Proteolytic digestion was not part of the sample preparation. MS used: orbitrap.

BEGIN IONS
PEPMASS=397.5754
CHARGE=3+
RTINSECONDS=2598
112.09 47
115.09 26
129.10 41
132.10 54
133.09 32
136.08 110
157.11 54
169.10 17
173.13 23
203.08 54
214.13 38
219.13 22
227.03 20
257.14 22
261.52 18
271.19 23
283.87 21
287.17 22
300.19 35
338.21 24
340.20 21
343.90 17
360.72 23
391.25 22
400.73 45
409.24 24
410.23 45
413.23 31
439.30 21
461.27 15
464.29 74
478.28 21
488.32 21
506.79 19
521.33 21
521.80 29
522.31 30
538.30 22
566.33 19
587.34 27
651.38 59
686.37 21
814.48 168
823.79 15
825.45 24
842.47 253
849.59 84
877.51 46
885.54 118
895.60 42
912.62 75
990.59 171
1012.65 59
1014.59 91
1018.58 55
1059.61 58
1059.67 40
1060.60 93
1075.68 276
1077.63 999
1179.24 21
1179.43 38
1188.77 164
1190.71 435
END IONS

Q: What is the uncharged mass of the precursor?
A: 1189.704 Da, i.e. (m/z − 1.00728) × 3.

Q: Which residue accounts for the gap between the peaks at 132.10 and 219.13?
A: The observed gap, 87.03, agrees with the residue mass of serine (S), 87.03.

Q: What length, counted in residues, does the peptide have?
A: Peptide length = 9 residues.

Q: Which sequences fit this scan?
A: RRNIYRISI
Reliability: almost certain

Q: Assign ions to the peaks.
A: 1190.71: precursor+; 842.47: b6-NH3+; 136.08: immonium Y; 651.38: y5+; 1059.61: b8+; 157.11: b2++; 132.10: y1+; 112.09: immonium R-NH3; 410.23: b3-NH3+; 214.13: b3++; 521.80: b8-NH3++; 409.24: b3-H2O+; 219.13: y2+; 686.37: b5-NH3+; 478.28: b7-NH3++; 488.32: y4+